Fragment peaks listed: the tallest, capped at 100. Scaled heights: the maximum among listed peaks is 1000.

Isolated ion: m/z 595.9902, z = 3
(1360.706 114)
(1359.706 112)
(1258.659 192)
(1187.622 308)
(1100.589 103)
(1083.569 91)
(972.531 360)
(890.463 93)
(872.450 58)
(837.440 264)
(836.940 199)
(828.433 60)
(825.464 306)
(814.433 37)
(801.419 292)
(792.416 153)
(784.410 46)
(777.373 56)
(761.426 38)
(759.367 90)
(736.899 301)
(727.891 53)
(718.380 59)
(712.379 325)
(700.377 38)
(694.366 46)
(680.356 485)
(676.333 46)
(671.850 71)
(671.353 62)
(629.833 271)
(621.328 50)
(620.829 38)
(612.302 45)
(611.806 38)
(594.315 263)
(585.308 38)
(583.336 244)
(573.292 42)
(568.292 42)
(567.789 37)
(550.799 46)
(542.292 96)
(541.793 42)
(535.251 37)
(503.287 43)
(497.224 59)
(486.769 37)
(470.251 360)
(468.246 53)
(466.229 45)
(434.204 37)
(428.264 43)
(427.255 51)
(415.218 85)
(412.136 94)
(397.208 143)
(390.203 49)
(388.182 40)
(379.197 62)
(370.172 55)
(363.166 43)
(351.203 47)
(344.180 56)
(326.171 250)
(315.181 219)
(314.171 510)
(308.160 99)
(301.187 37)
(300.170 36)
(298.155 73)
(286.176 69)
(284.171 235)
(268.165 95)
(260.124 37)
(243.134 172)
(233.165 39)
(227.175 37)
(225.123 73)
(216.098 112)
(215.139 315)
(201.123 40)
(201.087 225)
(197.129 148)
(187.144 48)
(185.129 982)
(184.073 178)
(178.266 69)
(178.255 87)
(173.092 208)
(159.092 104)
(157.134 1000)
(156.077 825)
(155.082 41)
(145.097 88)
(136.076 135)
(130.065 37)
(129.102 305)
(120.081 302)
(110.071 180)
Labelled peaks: 156.077 y1 +H, 284.171 y2 +K, 470.251 y3 +W, 583.336 y4 +I, 712.379 y5 +E, 825.464 y6 +L, 972.531 y7 +F, 486.769 y7^2+, 1100.589 y8 +Q, 550.799 y8^2+, 1187.622 y9 +S, 594.315 y9^2+, 1258.659 y10 +A, 629.833 y10^2+, 1359.706 y11 +T, 680.356 y11^2+, 736.899 y12^2+ +L, 801.419 y13^2+ +E, 836.940 y14^2+ +A, 185.129 b2 +LA, 314.171 b3 +E, 427.255 b4 +L, 814.433 b8, 694.366 y5-H2O, 1083.569 y8-NH3, 541.793 y8-H2O^2+, 585.308 y9-H2O^2+, 620.829 y10-H2O^2+, 671.353 y11-H2O^2+, 671.850 y11-NH3^2+, 727.891 y12-H2O^2+, 792.416 y13-H2O^2+, 828.433 y14-NH3^2+, 157.134 a2, 286.176 a3, 145.097 int TA-CO, 155.082 int TA-H2O, 173.092 int TA, 187.144 int LT-CO, 197.129 int LT-H2O, 201.087 int AE, 215.139 int LT, 216.098 int SQ, 225.123 int EL-H2O, 243.134 int EL, 260.124 int TAS, 300.170 int IW, 315.181 int WK, 326.171 int ELT-H2O, 344.180 int ELT, 363.166 int SQF, 388.182 int TASQ, 390.203 int FLE, 415.218 int AELT, 428.264 int IWK, 434.204 int ASQF, 503.287 int FLEI, 110.071 imm. H, 120.081 imm. F, 159.092 imm. W, 621.328 y10-H2O^2+ M+1, 837.440 y14^2+ M+1, 1360.706 y11 M+1
Shortlist:
#1 LAELTASQFLEIWKH (prob. 0.99)
PTMs: none | Intensity explained: 82% | Protein match: Calretinin (CALB2, P22676) | Position in protein: 13-27 | Protein's organism: Homo sapiens | Observed mass: 1784.949 Da | Order not fixed by the main ion series: none

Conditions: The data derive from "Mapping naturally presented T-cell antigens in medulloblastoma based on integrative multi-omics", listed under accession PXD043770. Sampled organism(s): Homo sapiens. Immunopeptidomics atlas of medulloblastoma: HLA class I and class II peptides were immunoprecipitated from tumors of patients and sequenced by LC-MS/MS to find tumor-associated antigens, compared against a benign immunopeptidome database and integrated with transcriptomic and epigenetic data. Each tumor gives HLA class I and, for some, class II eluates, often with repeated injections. Conditions of this sample: material: brain tumor tissue; clinical group: medulloblastoma; extract: HLA class II immunoprecipitation (Tü39 and L243). The experiment did not involve protease digestion of the sample. Acquisition: HCD on Orbitrap Fusion Lumos.